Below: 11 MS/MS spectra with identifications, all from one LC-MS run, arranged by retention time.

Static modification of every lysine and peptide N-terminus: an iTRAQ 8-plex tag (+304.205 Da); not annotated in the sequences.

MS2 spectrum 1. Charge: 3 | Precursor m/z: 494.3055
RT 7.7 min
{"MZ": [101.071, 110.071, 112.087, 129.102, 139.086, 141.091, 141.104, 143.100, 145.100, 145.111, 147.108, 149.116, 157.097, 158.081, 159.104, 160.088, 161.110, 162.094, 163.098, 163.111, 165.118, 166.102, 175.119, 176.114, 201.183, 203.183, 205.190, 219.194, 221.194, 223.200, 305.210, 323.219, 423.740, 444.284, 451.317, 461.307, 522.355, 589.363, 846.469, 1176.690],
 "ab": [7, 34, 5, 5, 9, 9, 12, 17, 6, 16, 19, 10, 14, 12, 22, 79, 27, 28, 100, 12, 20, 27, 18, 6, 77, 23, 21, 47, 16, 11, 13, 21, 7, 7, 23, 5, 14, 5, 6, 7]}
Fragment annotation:
y_1 +K	451.317
y_2 +A	522.355
b_1 +R	461.307
b_2 +Q	589.363
b_4 +EQ	846.469
b_4++	423.740
imm. Q	101.071
imm. R-NH3	112.087
cleaved tag	305.210
Likeliest peptide: RQEQIAK
Probability: 90%
Modifications: only the fixed ones; Molecular formula: C50[13C]14H113N19[15N]2O18; Backbone bonds with an ion: 5 of 6

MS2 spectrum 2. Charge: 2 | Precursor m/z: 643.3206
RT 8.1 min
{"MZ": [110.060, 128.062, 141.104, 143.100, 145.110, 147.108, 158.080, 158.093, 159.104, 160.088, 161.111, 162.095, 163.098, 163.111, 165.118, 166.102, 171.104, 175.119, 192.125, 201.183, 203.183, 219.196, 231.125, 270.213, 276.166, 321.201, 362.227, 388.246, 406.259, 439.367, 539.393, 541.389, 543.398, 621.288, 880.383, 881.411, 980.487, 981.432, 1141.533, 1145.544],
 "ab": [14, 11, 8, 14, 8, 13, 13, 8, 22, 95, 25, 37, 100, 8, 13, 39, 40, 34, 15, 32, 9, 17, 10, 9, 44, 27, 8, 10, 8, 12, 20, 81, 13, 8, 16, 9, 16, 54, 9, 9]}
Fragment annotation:
y_1 +R	175.119
y_2 +T	276.166
y_5 +SEE	621.288
y_7 +MQ	880.383
b_1 +T	406.259
y_1-NH3	158.093
Likeliest peptide: TMQSEETR
Probability: 90%
Modifications: only the fixed ones; Molecular formula: C44[13C]7H88N15[15N]O20S; Backbone bonds with an ion: 4 of 7

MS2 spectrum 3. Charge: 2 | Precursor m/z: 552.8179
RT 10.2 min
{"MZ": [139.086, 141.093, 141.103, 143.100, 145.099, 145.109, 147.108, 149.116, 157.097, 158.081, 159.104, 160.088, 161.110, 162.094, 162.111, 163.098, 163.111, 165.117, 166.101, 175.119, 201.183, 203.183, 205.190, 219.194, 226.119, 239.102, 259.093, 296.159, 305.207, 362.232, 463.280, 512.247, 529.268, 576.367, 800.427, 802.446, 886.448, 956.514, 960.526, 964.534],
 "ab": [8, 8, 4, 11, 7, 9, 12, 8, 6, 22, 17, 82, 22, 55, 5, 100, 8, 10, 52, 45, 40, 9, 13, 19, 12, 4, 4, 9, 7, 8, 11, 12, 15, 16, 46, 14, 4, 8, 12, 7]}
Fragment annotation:
y_1 +R	175.119
y_4 +PQE	529.268
b_1 +G	362.232
b_2 +T	463.280
b_3 +I	576.367
y_4-NH3	512.247
Likeliest peptide: GTIPQER
Probability: 90%
Modifications: only the fixed ones; Molecular formula: C40[13C]7H81N14[15N]O15; Backbone bonds with an ion: 4 of 6

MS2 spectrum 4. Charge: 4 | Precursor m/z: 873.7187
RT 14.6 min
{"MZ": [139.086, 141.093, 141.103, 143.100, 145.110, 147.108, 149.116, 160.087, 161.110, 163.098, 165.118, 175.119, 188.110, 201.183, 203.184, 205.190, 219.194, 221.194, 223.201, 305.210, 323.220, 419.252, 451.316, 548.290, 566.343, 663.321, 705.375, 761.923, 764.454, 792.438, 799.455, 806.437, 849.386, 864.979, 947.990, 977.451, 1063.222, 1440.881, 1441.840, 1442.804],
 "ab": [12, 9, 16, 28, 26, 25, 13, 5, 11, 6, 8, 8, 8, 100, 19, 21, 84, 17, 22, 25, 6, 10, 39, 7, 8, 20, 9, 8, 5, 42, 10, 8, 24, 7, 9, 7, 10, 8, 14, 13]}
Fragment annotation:
y_1 +K	451.316
y_2 +D	566.343
y_4 +PE	792.438
y_9++	799.455
b_1 +N	419.252
b_2 +E	548.290
b_3 +D	663.321
b_5 +AD	849.386
b_6 +Q	977.451
b_7++ +K	705.375
b_8++ +I	761.923
b_11++ +EQD	947.990
cleaved tag	305.210
Likeliest peptide: NEDADQKIEQDGTTNKPEDK
Probability: 99%
Modifications: only the fixed ones; Molecular formula: C119[13C]28H243N39[15N]4O53; Backbone bonds with an ion: 11 of 19

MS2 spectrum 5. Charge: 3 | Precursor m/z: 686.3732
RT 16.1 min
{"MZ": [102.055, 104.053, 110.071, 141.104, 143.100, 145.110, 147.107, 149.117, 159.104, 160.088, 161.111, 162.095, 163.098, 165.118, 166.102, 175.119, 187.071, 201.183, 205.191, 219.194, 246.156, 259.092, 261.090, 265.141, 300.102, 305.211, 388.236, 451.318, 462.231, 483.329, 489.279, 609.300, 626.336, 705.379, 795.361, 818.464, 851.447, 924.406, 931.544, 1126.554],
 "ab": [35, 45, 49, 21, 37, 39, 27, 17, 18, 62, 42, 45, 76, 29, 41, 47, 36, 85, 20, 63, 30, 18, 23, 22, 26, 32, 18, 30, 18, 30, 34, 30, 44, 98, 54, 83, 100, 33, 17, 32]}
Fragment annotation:
y_1 +R	175.119
y_4 +VGG	388.236
y_5 +T	489.279
y_6 +H	626.336
y_8 +PQ	851.447
y_11 +SST	1126.554
b_5	705.379
b_6 +L	818.464
b_7 +L	931.544
y_6-NH3	609.300
imm. H	110.071
cleaved tag	305.211
Likeliest peptide: TQGGGLLSSTPQHTVGGR
Probability: 90%
Modifications: only the fixed ones; Molecular formula: C79[13C]7H145N28[15N]O29; Backbone bonds with an ion: 8 of 17

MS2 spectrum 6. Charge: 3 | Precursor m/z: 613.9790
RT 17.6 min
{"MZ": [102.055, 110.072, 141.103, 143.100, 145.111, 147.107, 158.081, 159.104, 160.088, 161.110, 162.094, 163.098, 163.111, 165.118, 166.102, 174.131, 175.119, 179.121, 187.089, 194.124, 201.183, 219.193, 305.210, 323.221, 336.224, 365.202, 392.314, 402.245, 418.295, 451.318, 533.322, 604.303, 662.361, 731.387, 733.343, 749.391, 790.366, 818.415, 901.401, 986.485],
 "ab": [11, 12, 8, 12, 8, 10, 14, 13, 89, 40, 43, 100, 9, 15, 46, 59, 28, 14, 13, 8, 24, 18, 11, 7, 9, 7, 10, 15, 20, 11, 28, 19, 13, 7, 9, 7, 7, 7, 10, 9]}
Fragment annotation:
y_1 +R	175.119
y_3 +QV	402.245
y_5 +SD	604.303
y_6 +E	733.343
y_7 +G	790.366
b_1 +I	418.295
b_2 +D	533.322
b_3 +E	662.361
b_4 +S	749.391
y_9-H2O	986.485
b_4-H2O	731.387
b_5-H2O	818.415
imm. E	102.055
cleaved tag	305.210
Likeliest peptide: IDESSLTGESDQVR
Probability: 99%
Modifications: only the fixed ones; Molecular formula: C68[13C]7H126N21[15N]O31; Backbone bonds with an ion: 9 of 13

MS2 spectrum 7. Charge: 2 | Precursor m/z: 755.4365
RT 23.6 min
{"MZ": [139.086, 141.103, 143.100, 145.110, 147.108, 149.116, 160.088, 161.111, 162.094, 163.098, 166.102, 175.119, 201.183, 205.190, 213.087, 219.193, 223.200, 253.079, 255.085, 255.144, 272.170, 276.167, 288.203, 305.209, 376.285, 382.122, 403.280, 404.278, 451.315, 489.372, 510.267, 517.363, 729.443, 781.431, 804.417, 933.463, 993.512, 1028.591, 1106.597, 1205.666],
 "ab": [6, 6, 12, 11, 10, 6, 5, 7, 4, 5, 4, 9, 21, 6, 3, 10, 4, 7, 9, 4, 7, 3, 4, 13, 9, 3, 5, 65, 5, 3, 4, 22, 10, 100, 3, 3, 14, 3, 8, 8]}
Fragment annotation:
y_1 +R	175.119
y_2 +P	272.170
y_7	781.431
y_9 +PD	993.512
y_10 +I	1106.597
b_1 +V	404.278
b_2 +I	517.363
b_4 +PD	729.443
y_2-NH3	255.144
a_1	376.285
a_2	489.372
int PD	213.087
int PGQIN	510.267
Likeliest peptide: VIPDPGQINPR
Probability: 99%
Modifications: only the fixed ones; Molecular formula: C60[13C]7H112N19[15N]O19; Backbone bonds with an ion: 5 of 10

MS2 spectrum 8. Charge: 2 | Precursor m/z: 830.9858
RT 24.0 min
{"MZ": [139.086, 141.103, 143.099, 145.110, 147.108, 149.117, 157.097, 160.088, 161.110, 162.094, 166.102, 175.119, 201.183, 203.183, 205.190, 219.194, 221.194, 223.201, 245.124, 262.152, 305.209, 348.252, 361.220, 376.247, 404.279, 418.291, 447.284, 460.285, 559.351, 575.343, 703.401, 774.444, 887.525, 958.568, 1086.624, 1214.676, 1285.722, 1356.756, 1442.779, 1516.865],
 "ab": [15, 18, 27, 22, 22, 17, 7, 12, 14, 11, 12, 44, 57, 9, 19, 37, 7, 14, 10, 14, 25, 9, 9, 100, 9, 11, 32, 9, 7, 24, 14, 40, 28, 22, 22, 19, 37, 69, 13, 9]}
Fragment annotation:
y_1 +R	175.119
y_2 +S	262.152
y_3 +V	361.220
y_4 +V	460.285
y_5 +V	559.351
y_9	958.568
y_10 +Q	1086.624
y_11 +Q	1214.676
y_12 +A	1285.722
b_1 +A	376.247
b_2 +A	447.284
b_3 +Q	575.343
b_4 +Q	703.401
b_5 +A	774.444
b_6 +I	887.525
y_2-NH3	245.124
a_1	348.252
cleaved tag	305.209
Likeliest peptide: AAQQAISQVVVSR
Probability: 99%
Modifications: only the fixed ones; Molecular formula: C64[13C]7H125N22[15N]O22; Backbone bonds with an ion: 11 of 12

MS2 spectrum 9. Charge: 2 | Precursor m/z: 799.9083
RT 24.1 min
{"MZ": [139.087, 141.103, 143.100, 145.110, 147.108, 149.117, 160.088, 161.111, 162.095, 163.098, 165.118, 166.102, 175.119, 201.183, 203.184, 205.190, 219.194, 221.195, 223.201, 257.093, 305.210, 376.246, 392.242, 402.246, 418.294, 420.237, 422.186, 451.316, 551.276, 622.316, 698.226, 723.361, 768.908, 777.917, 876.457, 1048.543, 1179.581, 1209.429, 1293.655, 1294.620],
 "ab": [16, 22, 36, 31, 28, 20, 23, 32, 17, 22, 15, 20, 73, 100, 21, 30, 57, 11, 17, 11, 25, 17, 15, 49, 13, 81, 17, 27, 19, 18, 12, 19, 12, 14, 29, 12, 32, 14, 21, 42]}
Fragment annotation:
y_1 +R	175.119
y_3 +NL	402.246
y_7	876.457
y_9 +AT	1048.543
y_10 +M	1179.581
b_1 +D	420.237
b_2 +M	551.276
b_3 +A	622.316
b_4 +T	723.361
a_1	392.242
cleaved tag	305.210
Likeliest peptide: DMATPYVDNLR
Probability: 99%
Modifications: only the fixed ones; Molecular formula: C62[13C]7H111N18[15N]O22S; Backbone bonds with an ion: 6 of 10

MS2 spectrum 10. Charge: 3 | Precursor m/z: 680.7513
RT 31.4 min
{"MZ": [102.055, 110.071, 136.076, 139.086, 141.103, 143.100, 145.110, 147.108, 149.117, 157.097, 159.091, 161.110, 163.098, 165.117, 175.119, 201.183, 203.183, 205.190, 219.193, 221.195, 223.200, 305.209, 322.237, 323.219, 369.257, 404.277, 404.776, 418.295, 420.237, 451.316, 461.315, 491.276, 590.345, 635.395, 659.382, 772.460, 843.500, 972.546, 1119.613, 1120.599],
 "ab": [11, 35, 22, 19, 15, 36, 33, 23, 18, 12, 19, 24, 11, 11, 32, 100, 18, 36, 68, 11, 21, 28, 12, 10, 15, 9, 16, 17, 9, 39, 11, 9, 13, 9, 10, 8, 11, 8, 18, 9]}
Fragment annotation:
y_1 +R	175.119
y_6	659.382
y_7 +L	772.460
y_8 +A	843.500
y_9 +E	972.546
y_10 +F	1119.613
b_1++ +K	369.257
b_2++ +A	404.776
b_3++ +I	461.315
imm. E	102.055
cleaved tag	305.209
Likeliest peptide: KAIFEALQVASVR
Probability: 99%
Modifications: only the fixed ones; Molecular formula: C79[13C]14H158N24[15N]2O24; Backbone bonds with an ion: 8 of 12

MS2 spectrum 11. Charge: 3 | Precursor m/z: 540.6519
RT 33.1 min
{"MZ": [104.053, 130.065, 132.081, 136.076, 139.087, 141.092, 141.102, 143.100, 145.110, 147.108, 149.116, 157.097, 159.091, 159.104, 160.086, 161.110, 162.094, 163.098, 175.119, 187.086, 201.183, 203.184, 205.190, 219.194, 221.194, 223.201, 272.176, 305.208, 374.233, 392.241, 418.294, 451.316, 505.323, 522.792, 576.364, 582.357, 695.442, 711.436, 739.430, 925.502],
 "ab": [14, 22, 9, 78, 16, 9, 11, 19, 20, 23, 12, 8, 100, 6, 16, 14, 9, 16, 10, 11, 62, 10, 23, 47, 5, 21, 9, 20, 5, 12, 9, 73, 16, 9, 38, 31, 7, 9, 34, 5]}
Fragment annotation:
y_1 +K	451.316
y_2 +M	582.357
y_3 +I	695.442
y_5++ +YW	522.792
b_1 +S	392.241
b_2 +I	505.323
b_3 +A	576.364
b_4 +Y	739.430
b_5 +W	925.502
imm. M	104.053
imm. Y	136.076
imm. W	159.091
Likeliest peptide: SIAYWIMK
Probability: 99%
Modifications: only the fixed ones; Molecular formula: C63[13C]14H122N16[15N]2O17S; Backbone bonds with an ion: 7 of 7

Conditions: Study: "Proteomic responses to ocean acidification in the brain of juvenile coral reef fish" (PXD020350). The biological material was derived from Acanthochromis polyacanthus. The peptides come from proteins digested with trypsin. For these measurements the instrument was Q Exactive HF.